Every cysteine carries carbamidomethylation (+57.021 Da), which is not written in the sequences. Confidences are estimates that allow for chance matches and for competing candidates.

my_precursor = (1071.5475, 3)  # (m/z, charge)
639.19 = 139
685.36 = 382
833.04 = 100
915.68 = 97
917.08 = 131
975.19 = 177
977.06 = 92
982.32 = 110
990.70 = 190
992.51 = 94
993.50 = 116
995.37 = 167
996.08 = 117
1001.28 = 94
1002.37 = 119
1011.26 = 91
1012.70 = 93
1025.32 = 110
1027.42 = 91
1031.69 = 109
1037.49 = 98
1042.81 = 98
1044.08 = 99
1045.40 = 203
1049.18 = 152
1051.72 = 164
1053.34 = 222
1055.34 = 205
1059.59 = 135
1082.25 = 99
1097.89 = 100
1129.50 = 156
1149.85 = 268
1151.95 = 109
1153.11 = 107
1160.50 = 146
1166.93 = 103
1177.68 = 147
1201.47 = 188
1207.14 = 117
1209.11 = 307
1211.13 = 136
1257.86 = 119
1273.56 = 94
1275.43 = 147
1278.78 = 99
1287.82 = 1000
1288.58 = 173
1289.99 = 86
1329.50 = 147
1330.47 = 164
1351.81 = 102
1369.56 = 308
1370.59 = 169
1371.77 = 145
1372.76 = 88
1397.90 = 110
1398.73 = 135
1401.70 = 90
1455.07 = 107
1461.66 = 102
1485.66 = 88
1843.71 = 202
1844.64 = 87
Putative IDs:
- SIYFQPPSFYVSAQDLPNIEN(+0.98)GGVAVLTGK (tentative)
- SIYFQPPSFYVSAQDLPN(+0.98)IENGGVAVLTGK (doubtful)
Marked peaks (first sequence): 639.19 = b_5; 685.36 = y_14^2+; 1027.42 = y_11-18; 1045.40 = y_11; 1287.82 = y_25^2+; 1329.50 = b_11; 1351.81 = y_26^2+; 1369.56 = y_14; 1370.59 = y_14 M+1; 1455.07 = b_27^2+; 1843.71 = b_16; 1844.64 = b_16 M+1

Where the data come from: Protease used: trypsin. Ion dissociation was performed by CID. Low-resolution MS/MS; allow 0.5 m/z on fragment masses.